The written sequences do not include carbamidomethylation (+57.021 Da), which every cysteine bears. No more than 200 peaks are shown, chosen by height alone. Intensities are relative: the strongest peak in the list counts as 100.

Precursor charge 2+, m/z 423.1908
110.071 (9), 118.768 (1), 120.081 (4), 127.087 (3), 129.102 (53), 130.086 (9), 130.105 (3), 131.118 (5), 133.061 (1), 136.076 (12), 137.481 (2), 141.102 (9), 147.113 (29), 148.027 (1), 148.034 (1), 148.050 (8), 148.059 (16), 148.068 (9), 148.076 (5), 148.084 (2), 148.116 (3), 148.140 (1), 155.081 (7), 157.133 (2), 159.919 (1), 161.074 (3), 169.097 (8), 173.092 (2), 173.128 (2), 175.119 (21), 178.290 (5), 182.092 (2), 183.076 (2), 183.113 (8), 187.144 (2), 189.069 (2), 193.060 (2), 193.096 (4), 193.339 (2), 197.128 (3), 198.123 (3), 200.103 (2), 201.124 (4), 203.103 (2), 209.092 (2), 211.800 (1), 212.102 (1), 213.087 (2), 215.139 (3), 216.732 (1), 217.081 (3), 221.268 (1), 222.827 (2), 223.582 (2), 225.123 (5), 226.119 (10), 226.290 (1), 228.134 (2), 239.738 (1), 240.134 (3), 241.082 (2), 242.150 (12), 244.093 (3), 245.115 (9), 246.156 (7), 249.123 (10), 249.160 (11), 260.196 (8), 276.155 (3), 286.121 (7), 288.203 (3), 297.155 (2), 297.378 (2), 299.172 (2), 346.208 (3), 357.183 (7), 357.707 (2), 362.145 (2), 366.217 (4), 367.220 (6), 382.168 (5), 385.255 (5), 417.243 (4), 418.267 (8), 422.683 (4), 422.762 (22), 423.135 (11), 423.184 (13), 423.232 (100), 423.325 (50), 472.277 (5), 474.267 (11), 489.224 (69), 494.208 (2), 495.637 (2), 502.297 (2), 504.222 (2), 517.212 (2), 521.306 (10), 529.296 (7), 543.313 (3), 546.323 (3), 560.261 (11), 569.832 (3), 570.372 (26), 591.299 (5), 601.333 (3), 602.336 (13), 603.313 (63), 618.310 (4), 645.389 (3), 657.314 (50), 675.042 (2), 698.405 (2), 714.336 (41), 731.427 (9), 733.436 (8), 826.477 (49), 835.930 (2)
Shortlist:
- MGPAPCGR (0.95)
Mods: only the fixed ones | Formula: C33H56N12O10S2 | Monoisotopic mass: 844.3684 Da | Source protein: RAS protein activator like-3 (Rasal3, Q8C2K5) | Residues: 870-877 | Order taken from the database: P5-G7
Interpreted peaks: 161.074 a2, 175.119 y1, 189.069 b2, 226.119 int GPA, 245.115 y4 2+, 286.121 b3, 489.224 y4, 560.261 y5, 657.314 y6, 714.336 y7

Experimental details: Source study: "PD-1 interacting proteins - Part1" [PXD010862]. In terms of species, the sample is from Mus musculus. The study identifies proteins interacting with the coinhibitory receptor PD-1 in primary mouse CD4+ effector T cells by affinity purification of endogenously Twin-Strep-tagged PD-1 followed by mass spectrometry. Cells from PD-1-OST knock-in mice and from wild-type control mice were left unstimulated or treated with pervanadate for 2, 5 or 15 min, in three independent biological replicates. Recorded for this sample: material: CD4+ effector T cells; extract: Strep-Tactin affinity purification of PD-1 complexes. Digested with trypsin. Which instrument? Orbitrap Fusion Lumos. Fragments with a clear isotope pattern were recalculated as singly charged ions.